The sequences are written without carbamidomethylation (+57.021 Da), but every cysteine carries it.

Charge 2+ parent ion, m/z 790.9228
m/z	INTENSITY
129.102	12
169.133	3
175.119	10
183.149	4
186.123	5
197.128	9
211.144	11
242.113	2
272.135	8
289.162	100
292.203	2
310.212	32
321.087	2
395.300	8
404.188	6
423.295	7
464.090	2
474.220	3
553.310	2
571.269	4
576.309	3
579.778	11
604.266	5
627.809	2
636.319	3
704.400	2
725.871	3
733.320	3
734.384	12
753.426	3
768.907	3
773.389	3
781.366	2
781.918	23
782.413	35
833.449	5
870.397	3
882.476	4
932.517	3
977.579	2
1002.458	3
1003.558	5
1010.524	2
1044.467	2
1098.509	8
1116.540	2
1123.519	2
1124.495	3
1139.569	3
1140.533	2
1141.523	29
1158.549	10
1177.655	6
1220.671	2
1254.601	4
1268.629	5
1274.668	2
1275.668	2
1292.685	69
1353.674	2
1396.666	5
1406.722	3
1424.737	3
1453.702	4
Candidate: LPVIPATREAEDNR (confidence 0.99)
Modified residues: none
Formula: C67H113N21O23
Calculated mass: 1579.8318 Da
Intensity explained: 80%
Bond coverage: 8 of 13
Measured neutral mass: 1579.831 Da
Annotated peaks:
169.133	int(PV-28)
175.119	y1
183.149	a2
197.128	int(PV)
211.144	b2
272.135	y2-17
289.162	y2
292.203	b3-18
310.212	b3
395.300	a4
404.188	y3
423.295	b4
571.269	y10-17(2+)
579.778	y10(2+)
604.266	y5
627.809	y11-17(2+)
636.319	y11(2+)
725.871	y13-17(2+)
734.384	y13(2+)
781.918	prec-18(2+)
782.413	prec-17(2+)
977.579	b9
1044.467	y9-17
1140.533	y10-18
1141.523	y10-17
1158.549	y10
1177.655	b11
1254.601	y11-17
1274.668	b12-18
1275.668	b12-17
1292.685	b12
1353.674	y12-17
1406.722	b13

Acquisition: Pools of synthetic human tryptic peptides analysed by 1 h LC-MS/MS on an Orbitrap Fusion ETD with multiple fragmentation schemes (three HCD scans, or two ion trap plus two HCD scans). Recorded for this sample: run type: standard. Ion dissociation was performed by HCD. These are synthetic peptides, not a digest.